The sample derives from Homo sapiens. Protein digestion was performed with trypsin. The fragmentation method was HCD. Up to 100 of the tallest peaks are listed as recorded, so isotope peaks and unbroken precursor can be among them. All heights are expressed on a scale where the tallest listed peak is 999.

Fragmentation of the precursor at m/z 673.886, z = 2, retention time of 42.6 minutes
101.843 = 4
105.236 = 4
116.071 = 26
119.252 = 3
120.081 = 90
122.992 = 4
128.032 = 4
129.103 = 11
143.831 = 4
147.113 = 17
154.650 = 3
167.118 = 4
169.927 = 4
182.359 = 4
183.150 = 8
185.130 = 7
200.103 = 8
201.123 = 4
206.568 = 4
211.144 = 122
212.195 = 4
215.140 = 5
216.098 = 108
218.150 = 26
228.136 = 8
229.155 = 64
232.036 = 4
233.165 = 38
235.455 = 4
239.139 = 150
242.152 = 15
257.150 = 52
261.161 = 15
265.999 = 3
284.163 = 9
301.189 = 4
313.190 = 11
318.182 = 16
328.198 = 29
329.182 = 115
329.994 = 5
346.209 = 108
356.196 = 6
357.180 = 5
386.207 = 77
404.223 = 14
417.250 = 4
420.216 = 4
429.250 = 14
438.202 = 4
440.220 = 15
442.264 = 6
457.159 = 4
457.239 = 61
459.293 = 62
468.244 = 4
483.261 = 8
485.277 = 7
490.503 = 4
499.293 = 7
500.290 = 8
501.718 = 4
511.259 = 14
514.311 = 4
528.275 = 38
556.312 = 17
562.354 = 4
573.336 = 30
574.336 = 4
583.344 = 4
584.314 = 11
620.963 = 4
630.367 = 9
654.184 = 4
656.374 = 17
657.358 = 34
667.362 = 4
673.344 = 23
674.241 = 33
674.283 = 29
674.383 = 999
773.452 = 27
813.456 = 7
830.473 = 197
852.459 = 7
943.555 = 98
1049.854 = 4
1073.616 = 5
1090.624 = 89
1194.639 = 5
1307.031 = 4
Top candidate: (ac)-TLFLGVTNLQAK (99%)
PTMs: acetylation on the N-terminus | Monoisotopic mass: 1345.7606 Da | Cleavages seen: 9 of 11 | Protein match: Collagen alpha-1(XIV) chain (COL14A1, Q05707) | Location: 917-928 | Species: Homo sapiens
Ion assignments: 830.473 [y8] | 239.139 [b2-H2O] | 329.182 [y3-NH3] | 346.209 [y3] | 216.098 [internal TN] | 943.555 [y9] | 120.081 [immonium F] | 1090.624 [y10] | 386.207 [b3-H2O] | 229.155 [a2] | 459.293 [y4] | 457.239 [internal TNLQ] | 257.150 [b2] | 233.165 [internal LF-CO] | 657.358 [y6-NH3] | 573.336 [y5] | 328.198 [y3-H2O] | 773.452 [y7] | 116.071 [a1] | 218.150 [y2] | 556.312 [b5-H2O] | 656.374 [y6-H2O] | 147.113 [y1] | 318.182 [internal FLG] | 242.152 [internal LQ] | 261.161 [internal LF] | 404.223 [b3] | 313.190 [internal LQA] | 129.103 [y1-H2O] | 228.136 [internal NL] | 200.103 [internal QA] | 499.293 [b4-H2O] | 442.264 [y4-NH3] | 574.336 [y5 iso1] | 417.250 [internal FLGV] | 201.123 [y2-NH3]